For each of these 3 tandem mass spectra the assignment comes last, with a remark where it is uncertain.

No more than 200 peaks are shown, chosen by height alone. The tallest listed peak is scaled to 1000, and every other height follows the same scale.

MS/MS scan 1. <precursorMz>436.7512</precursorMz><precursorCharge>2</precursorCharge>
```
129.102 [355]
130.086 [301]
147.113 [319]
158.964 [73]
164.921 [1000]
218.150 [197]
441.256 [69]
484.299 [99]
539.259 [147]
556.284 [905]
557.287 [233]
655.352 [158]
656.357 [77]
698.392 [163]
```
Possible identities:
1. RGNLDVAK	0.99
Molecular formula: C36H65N13O12 | Monoisotopic mass: 871.4876 Da | Precursor neutral mass: 871.488 Da | Residues whose order the peaks leave open: R1-L4
Fragment ions: y1-18 = 129.102, y1-17 = 130.086, y1 = 147.113, y2 = 218.150, b4 = 441.256, b5-17 = 539.259, b5 = 556.284, b5 iso1 = 557.287, b6 = 655.352, b6 iso1 = 656.357

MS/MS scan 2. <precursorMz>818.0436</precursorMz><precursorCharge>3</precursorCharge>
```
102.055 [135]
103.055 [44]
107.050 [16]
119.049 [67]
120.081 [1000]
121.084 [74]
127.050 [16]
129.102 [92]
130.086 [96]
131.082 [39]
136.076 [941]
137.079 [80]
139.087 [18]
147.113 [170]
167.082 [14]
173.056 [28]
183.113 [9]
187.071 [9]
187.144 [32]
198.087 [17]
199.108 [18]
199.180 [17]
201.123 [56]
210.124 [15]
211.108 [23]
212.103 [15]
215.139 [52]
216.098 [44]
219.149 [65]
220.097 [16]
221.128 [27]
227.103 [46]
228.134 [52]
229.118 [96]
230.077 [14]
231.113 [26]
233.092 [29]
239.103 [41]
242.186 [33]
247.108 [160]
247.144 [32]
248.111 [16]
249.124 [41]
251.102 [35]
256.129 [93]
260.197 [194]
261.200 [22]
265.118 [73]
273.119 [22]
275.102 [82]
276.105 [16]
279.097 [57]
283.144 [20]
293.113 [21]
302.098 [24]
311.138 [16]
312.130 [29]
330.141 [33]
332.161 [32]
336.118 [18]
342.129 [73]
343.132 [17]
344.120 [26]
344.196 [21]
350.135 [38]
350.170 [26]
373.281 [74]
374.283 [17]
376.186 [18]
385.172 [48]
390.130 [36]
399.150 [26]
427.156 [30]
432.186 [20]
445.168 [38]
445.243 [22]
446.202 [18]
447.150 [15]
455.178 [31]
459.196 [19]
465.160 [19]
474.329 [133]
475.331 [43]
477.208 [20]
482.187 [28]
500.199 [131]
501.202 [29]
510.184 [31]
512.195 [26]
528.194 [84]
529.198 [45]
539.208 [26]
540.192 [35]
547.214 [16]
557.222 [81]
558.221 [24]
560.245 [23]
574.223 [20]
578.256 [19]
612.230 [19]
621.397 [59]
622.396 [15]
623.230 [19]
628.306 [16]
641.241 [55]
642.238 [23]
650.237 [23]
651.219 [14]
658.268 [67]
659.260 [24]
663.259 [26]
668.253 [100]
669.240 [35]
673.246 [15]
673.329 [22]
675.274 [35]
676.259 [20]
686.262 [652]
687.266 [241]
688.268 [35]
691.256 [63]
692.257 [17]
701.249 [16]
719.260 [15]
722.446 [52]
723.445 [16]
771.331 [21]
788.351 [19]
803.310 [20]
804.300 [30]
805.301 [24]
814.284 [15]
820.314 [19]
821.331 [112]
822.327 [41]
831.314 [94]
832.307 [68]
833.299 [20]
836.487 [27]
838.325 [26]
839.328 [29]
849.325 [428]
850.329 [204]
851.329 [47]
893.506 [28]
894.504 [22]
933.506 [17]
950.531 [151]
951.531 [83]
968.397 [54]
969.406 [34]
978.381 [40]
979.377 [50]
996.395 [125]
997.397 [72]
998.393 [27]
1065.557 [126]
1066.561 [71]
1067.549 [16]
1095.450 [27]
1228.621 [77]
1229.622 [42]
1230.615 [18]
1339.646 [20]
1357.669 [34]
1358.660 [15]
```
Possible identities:
1. [+57.0215]-TPEDGEYFVEYDGGNTFTILK	0.75
2. something unlisted	0.25
Precursor neutral mass: 2451.109 Da
Fragment ions: immonium E = 102.055, immonium F = 120.081, immonium F iso1 = 121.084, y1-18 = 129.102, y1-17 = 130.086, a1 = 131.082, immonium Y = 136.076, immonium Y iso1 = 137.079, y1 = 147.113, internal DG = 173.056, internal GE = 187.071, y3^2+ = 187.144, internal NT-18 = 198.087, internal PE-28 = 199.108, internal VE-28 = 201.123, internal VE-18 = 211.108, internal TI = 215.139, internal NT = 216.098, internal FV-28 = 219.149, internal TF-28 = 221.128, internal PE = 227.103, a2 = 228.134, internal VE = 229.118, internal DGG = 230.077, internal TF-18 = 231.113, y2-18 = 242.186, internal FV = 247.144, internal TF = 249.124, internal YD-28 = 251.102, b2 = 256.129, y2 = 260.197, y2 iso1 = 261.200, internal EY-28 = 265.118, internal GNT = 273.119, internal EY-18 = 275.102, internal EY-18 iso1 = 276.105, internal YD = 279.097, internal YF-28 = 283.144, internal EY = 293.113, internal EDG = 302.098, internal YF = 311.138, internal GGNT = 330.141, internal TFT-18 = 332.161, internal YDG = 336.118, internal PED = 342.129, internal PED iso1 = 343.132, internal DGGN = 344.120, internal GEY = 350.135, internal TFT = 350.170, y3 = 373.281, y3 iso1 = 374.283, internal FVE = 376.186, b3 = 385.172, internal PEDG = 399.150, internal DGEY = 465.160, y4 = 474.329, y4 iso1 = 475.331, b4-18 = 482.187, b4 = 500.199, b4 iso1 = 501.202, internal PEDGE = 528.194, internal PEDGE iso1 = 529.198, b5-18 = 539.208, b5 = 557.222, b5 iso1 = 558.221, y5 = 621.397, y5 iso1 = 622.396, a6 = 658.268, b6-18 = 668.253, b6 = 686.262, b6 iso1 = 687.266, b6 iso2 = 688.268, internal PEDGEY = 691.256, internal PEDGEY iso1 = 692.257, y6 = 722.446, y6 iso1 = 723.445, a7 = 821.331, a7 iso1 = 822.327, b7-18 = 831.314, y7 = 836.487, b7 = 849.325, b7 iso1 = 850.329, b7 iso2 = 851.329, y8 = 893.506, y8 iso1 = 894.504, y9-17 = 933.506, y9 = 950.531, y9 iso1 = 951.531, a8 = 968.397, a8 iso1 = 969.406, b8-18 = 978.381, b8 = 996.395, b8 iso1 = 997.397, b8 iso2 = 998.393, y10 = 1065.557, y10 iso1 = 1066.561, y11 = 1228.621, y11 iso1 = 1229.622, y12-18 = 1339.646, y12 = 1357.669

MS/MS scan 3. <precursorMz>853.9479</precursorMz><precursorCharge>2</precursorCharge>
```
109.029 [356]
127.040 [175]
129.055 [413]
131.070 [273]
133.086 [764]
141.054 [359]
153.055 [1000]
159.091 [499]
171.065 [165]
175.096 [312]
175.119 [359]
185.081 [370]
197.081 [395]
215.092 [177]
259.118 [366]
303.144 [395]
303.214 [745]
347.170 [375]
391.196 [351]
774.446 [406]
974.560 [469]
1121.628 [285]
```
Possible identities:
1. LNGDWFSIVVASDKR	0.85
2. something unlisted	0.15
Molecular formula: C77H119N21O23 | Monoisotopic mass: 1705.8788 Da | Precursor neutral mass: 1705.881 Da | Residues whose order the peaks leave open: L1-W5, S7-I8, V9-D13
Fragment ions: immonium W = 159.091, y1 = 175.119, y2 = 303.214, y7 = 774.446, y9 = 974.560, y10 = 1121.628

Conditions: Taxonomy: Rattus norvegicus. The study defines the protein composition of scent marks deposited by female rats and compares it with voided urine and clitoral gland extracts to identify the tissue origin of scent proteins. Samples come from Brown Norway and Wistar Han laboratory females and from wild-caught females, and were analysed by label-free quantitative proteomics. Protease for the digest: trypsin.